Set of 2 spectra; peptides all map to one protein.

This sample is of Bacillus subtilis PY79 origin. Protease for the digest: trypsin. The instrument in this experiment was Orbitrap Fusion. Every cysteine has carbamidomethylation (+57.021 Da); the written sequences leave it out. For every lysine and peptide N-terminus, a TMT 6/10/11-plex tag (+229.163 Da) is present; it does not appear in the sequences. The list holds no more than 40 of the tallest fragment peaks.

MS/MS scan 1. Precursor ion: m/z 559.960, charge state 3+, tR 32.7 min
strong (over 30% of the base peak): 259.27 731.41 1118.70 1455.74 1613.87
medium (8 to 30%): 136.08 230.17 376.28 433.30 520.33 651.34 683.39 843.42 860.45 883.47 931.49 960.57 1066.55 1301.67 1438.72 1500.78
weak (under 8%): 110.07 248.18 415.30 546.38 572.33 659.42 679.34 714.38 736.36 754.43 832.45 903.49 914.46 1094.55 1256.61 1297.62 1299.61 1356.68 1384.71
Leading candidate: M[Oxidation]RFDEAYSGK
Conf.: 99%
Alternatives: -
What each peak is: 136.08 is imm(Y), 230.17 is whole tag, 376.28 is y1, 433.30 is y2, 520.33 is y3, 651.34 is y9^2, 683.39 is y4, 731.41 is b4-CH4SO, 754.43 is y5, 860.45 is b5-CH4SO, 883.47 is y6, 931.49 is b6-CH4SO, 1094.55 is b7-CH4SO, 1301.67 is y9

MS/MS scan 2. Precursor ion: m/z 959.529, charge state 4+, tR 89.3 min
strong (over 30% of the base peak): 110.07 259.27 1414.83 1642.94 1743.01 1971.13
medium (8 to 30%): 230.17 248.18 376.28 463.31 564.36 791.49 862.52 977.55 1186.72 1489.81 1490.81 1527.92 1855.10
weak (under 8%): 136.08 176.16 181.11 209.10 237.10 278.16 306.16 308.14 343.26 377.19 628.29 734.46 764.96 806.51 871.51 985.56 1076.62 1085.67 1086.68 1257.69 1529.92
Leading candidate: LAGRPVYVTIDIDVLDPAHAPGTGTVDAGGITSK
Conf.: 99%
Alternatives: -
What each peak is: 110.07 is imm(H), 136.08 is imm(Y), 181.11 is internal AH-CO, 209.10 is internal AH, 230.17 is whole tag, 306.16 is internal PAH, 343.26 is b1, 376.28 is y1, 377.19 is internal PAHA, 463.31 is y2, 564.36 is y3, 734.46 is y5, 791.49 is y6, 806.51 is b6-NH3, 862.52 is y7, 871.51 is b14^2, 977.55 is y8, 985.56 is b16^2, 1076.62 is y9, 1085.67 is b8, 1086.68 is b8 isotope, 1186.72 is b9, 1414.83 is b11, 1489.81 is y14, 1490.81 is y14 isotope, 1527.92 is b12, 1642.94 is b13, 1855.10 is b15

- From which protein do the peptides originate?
  Agmatinase (speB, P70999).

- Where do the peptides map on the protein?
  MRFDEAYSGK (1-10), LAGRPVYVTIDIDVLDPAHAPGTGTVDAGGITSK (206-239).

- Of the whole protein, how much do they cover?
  The covered part amounts to 44 of 290 residues (15%).